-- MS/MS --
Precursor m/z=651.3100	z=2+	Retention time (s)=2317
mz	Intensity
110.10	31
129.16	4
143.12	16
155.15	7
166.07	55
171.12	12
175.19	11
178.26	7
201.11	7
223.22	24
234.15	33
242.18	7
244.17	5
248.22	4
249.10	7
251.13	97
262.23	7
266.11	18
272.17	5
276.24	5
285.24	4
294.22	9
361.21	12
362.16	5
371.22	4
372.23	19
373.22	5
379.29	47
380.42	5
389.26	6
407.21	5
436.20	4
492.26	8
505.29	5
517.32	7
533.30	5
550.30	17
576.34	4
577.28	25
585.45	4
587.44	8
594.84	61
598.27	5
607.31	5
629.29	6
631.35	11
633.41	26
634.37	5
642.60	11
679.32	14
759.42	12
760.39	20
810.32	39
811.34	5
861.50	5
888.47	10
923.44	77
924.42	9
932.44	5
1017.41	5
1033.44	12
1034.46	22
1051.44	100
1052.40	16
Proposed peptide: IHQLMENC[+57.0215]TR 99%
Mods: carbamidomethylation on C8 | Monoisotopic mass: 1300.6016 Da | Error: +2.9 ppm | Backbone bonds with an ion: 9 of 9 | Order not fixed by the main ion series: none
What each peak is: 110.10 imm(H), 175.19 y1, 223.22 a2, 251.13 b2, 276.24 y2, 361.21 b3-H2O, 379.29 b3, 380.42 b3+i, 436.20 y3, 492.26 b4, 533.30 y4-NH3, 550.30 y4, 594.84 y9^2, 642.60 prec-H2O^2, 679.32 y5, 810.32 y6, 811.34 y6+i, 923.44 y7, 924.42 y7+i, 1033.44 y8-H2O, 1034.46 y8-NH3, 1051.44 y8, 1052.40 y8+i

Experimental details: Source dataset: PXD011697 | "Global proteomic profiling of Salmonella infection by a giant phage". Species sampled: Salmonella phage SPN3US. Sample conditions: material: cells; medium: M9CA medium with glucose. Proteins were digested with trypsin. MS instrument: Orbitrap Fusion Lumos. Expect fragment mass errors of up to 0.5 m/z.